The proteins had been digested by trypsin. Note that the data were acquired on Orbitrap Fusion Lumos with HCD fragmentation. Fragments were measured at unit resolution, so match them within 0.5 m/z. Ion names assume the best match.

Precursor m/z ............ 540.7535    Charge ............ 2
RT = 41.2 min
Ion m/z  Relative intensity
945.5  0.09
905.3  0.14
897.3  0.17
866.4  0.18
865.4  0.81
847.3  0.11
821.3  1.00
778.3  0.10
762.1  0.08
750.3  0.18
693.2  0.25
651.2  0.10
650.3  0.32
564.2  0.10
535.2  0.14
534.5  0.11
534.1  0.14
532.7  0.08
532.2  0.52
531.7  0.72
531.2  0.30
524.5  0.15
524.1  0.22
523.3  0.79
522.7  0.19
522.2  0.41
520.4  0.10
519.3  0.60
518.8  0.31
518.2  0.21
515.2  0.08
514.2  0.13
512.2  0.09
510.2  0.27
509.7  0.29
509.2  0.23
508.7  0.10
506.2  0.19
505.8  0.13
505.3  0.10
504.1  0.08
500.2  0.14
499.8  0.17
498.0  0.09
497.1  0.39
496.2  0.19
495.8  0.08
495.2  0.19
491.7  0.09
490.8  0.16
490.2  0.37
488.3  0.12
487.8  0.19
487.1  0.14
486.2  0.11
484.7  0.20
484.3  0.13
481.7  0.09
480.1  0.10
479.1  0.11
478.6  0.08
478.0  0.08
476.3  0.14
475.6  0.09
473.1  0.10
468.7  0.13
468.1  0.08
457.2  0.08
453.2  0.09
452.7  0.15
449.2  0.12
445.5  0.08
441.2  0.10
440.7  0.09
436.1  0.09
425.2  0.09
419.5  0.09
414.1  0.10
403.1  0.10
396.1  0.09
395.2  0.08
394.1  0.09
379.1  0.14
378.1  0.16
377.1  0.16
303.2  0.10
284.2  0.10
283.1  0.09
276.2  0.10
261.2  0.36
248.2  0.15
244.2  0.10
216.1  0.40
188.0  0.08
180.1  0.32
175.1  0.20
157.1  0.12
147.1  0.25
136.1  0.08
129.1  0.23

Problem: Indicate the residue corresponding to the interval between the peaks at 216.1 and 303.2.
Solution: The peaks are 87.1 apart, matching serine (S) with residue mass 87.0.

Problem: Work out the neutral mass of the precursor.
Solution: 1079.492 Da; that is (m/z − 1.00728) times 2.

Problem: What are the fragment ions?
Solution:
- 147.1: y1 +K
- 248.2: y2 +T
- 377.1: y3 +E
- 650.3: y5 +C(cam)L
- 778.3: y6 +Q
- 865.4: y7 +S
- 216.1: b2 +TN
- 303.2: b3 +S
- 129.1: y1-H2O
- 414.1: b4-NH3
- 188.0: a2
- 490.2: y4 or y8²⁺
- 531.7: precursor-H2O²⁺
- 651.2: y5 isotope
- 866.4: y7 isotope

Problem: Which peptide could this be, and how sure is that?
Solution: TNSQC(cam)LETK - 0.99

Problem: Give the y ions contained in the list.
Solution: y1, y2, y3, y5, y6 and y7.

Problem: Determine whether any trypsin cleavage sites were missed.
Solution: Count: 0.